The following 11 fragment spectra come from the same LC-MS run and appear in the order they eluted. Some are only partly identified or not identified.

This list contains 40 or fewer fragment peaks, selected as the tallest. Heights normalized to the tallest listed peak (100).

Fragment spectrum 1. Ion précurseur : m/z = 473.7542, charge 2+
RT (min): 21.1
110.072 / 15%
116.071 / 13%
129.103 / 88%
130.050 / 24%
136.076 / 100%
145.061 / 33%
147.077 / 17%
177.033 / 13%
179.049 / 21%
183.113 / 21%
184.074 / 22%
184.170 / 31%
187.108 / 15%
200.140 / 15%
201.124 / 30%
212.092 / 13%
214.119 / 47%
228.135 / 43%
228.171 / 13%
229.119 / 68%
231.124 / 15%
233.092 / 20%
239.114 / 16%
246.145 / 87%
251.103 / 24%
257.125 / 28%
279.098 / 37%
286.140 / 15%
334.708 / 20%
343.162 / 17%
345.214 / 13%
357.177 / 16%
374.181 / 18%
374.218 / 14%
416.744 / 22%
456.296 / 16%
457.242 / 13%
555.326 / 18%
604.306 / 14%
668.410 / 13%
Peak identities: 257.125 y2 +HT, 555.326 y5 +GIK, 668.410 y6 +L, 334.708 y6^2+, 279.098 b2 +YD, 239.114 y2-H2O, 251.103 a2, 286.140 DLG internal, 110.072 imm. H, 136.076 imm. Y
Peptide: YDLGIKHT
Assignment confidence: 0.60
Other candidates: none found

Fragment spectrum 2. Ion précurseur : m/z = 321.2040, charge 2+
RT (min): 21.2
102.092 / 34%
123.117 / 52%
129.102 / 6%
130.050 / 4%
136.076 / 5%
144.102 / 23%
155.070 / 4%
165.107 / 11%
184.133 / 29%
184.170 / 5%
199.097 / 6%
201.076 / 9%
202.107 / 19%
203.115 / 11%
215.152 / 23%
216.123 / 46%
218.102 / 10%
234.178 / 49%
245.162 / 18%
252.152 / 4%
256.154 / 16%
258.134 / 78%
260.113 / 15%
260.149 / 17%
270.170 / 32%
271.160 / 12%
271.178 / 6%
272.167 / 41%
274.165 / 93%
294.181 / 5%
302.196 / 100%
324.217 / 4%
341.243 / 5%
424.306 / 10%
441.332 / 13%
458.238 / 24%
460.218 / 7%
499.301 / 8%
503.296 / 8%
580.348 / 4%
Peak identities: no ion series assigned
Peptide: no peptide assigned

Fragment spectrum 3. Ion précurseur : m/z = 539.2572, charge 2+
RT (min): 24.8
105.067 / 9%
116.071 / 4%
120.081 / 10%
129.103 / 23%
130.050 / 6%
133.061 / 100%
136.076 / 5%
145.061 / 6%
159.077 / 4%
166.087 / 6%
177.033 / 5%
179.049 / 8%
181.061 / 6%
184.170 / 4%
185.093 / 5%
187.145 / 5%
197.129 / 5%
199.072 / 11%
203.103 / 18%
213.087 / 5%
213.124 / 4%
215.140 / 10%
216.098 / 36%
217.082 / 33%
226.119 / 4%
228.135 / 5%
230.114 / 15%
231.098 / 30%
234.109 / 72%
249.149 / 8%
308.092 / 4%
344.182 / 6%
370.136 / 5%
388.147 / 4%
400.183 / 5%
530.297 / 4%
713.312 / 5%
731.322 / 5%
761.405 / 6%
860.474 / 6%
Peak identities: 133.061 y1 +N, 234.109 y2 +T, 231.098 b2 +TE, 344.182 b3 +L, 731.322 b7, 216.098 y2-H2O, 217.082 y2-NH3, 213.087 b2-H2O, 713.312 b7-H2O, 203.103 a2, 187.145 TI-CO internal, 197.129 TI-H2O internal, 215.140 TI internal, 228.135 LN internal, 388.147 NGDT internal, 400.183 LNGD internal
Peptide: TELNGDTITN
Assignment confidence: 0.95
Other candidates: none found
Calculated monoisotopic mass: 1076.4986 Da | Bond coverage: 5 of 9 | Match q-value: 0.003 | Order not fixed by the main ion series: T1-E2, N4-T7

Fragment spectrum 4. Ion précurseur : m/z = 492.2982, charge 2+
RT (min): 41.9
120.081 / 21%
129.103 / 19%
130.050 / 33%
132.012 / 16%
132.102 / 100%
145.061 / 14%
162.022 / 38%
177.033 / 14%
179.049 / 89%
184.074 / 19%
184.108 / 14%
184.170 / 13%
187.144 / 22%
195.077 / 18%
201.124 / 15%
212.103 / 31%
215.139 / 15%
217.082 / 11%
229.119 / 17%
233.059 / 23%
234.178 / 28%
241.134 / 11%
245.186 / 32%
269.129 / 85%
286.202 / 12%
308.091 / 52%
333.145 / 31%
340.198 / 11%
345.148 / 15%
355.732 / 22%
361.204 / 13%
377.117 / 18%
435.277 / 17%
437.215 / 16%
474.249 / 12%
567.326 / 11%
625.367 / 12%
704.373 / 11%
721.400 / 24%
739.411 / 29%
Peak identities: 132.102 y1 +I, 245.186 y2 +I, 435.277 y8^2+, 212.103 b2 +NP, 567.326 b5 +NKI, 739.411 b7 +AT, 195.077 b2-NH3, 437.215 b4-NH3, 721.400 b7-H2O, 361.204 b7-H2O^2+, 184.108 a2, 340.198 PNK internal, 625.367 PNKIAT internal
Peptide: NPNKIATII
Assignment confidence: 0.95
Other candidates: none found
Calculated monoisotopic mass: 982.5811 Da | Bond coverage: 5 of 8 | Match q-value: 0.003 | Order not fixed by the main ion series: N3-I5, A6-T7

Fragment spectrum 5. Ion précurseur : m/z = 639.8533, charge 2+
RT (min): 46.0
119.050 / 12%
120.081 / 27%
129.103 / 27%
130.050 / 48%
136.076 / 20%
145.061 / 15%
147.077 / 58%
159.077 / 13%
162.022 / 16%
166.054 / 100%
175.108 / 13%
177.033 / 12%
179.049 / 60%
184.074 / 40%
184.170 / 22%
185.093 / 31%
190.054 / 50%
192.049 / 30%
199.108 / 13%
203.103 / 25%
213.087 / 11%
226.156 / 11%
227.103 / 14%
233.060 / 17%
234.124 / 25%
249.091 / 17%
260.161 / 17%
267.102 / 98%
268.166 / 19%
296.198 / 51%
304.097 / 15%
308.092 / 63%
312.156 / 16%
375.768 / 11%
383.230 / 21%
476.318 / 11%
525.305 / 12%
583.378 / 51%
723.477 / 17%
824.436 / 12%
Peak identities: 166.054 y1 +M[Oxidation], 267.102 y2 +T, 203.103 b2 +TT, 249.091 y2-H2O, 185.093 b2-H2O, 175.108 a2
Peptide: TTSPKLITGLTM[Oxidation]
Assignment confidence: 0.90
Other candidates: none found
Calculated monoisotopic mass: 1277.6901 Da | Bond coverage: 3 of 11 | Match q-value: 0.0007 | Order not fixed by the main ion series: S3-L10

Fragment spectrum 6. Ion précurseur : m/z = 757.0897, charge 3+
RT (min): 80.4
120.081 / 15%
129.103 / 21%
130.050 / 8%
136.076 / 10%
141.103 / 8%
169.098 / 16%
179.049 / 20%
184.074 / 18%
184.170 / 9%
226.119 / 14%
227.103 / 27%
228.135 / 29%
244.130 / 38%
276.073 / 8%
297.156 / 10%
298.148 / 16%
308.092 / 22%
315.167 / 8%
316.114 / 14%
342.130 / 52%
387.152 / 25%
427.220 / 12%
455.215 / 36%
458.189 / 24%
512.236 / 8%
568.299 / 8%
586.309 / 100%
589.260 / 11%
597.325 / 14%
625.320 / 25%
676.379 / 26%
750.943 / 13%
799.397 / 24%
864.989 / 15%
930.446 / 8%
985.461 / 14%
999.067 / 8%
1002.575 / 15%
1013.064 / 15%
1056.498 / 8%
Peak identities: no ion series assigned
Peptide: no confident match

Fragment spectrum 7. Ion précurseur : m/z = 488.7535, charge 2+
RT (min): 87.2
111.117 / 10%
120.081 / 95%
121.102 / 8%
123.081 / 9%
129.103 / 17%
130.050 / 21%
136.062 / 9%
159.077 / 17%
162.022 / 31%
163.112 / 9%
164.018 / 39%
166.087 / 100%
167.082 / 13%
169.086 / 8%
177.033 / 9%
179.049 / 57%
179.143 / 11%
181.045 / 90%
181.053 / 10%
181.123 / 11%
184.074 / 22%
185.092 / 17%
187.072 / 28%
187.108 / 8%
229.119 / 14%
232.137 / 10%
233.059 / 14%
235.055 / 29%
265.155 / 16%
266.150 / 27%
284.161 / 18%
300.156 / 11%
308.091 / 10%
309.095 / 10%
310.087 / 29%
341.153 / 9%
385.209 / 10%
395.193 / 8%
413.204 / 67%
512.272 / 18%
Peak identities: no ion series assigned
Peptide: unassigned

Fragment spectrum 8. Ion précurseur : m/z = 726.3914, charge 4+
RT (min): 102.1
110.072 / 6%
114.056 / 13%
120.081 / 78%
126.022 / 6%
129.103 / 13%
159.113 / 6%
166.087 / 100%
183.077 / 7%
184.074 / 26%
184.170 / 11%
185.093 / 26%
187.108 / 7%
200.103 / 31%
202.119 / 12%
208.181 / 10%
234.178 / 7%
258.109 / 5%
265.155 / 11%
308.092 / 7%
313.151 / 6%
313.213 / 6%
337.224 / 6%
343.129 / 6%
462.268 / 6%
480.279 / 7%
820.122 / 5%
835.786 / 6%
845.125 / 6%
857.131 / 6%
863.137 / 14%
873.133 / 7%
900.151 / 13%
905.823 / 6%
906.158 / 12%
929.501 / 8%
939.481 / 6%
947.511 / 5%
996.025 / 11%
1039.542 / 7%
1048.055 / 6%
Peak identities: no ion series assigned
Peptide: unknown

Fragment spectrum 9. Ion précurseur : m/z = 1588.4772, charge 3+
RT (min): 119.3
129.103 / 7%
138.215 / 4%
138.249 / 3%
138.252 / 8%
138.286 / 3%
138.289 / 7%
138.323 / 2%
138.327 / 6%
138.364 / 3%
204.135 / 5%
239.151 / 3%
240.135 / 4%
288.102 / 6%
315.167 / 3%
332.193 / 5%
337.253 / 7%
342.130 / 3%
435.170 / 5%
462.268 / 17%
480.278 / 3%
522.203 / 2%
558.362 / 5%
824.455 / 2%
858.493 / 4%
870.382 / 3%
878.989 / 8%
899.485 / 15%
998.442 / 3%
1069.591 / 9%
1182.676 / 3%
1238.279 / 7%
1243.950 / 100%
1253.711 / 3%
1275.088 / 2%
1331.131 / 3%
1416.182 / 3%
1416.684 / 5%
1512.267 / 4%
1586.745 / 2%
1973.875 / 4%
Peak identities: no ion series assigned
Peptide: no reliable match

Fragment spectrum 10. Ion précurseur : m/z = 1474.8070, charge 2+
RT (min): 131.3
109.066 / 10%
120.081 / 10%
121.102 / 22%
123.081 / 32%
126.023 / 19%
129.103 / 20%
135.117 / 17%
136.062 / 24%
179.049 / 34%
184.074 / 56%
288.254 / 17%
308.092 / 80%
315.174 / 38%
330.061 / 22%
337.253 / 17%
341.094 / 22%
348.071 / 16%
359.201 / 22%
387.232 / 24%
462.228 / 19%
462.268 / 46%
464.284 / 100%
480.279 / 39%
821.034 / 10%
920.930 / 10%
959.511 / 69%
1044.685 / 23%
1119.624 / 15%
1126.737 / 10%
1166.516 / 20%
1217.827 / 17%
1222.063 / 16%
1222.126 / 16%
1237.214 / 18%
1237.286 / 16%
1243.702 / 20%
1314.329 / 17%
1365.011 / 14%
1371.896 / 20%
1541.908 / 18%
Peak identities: no ion series assigned
Peptide: none found

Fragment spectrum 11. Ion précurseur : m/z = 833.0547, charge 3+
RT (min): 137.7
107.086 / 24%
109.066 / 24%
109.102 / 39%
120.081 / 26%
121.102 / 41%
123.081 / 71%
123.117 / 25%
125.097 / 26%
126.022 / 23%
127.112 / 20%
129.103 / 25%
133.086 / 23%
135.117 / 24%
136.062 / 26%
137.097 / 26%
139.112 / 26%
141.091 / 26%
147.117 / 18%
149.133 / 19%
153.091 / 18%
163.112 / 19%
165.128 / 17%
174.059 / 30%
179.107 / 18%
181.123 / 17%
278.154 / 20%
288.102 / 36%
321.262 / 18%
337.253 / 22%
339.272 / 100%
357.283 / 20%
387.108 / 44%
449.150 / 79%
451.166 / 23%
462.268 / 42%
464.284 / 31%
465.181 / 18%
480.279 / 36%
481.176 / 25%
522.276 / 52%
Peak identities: no ion series assigned
Peptide: unassigned

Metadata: The material is from Mus musculus. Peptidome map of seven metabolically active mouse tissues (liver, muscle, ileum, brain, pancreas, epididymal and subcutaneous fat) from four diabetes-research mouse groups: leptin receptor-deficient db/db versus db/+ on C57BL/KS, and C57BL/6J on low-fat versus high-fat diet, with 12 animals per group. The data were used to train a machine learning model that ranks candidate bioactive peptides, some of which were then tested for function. Digestion: none; peptides measured without protease treatment. Peptides were fragmented with HCD.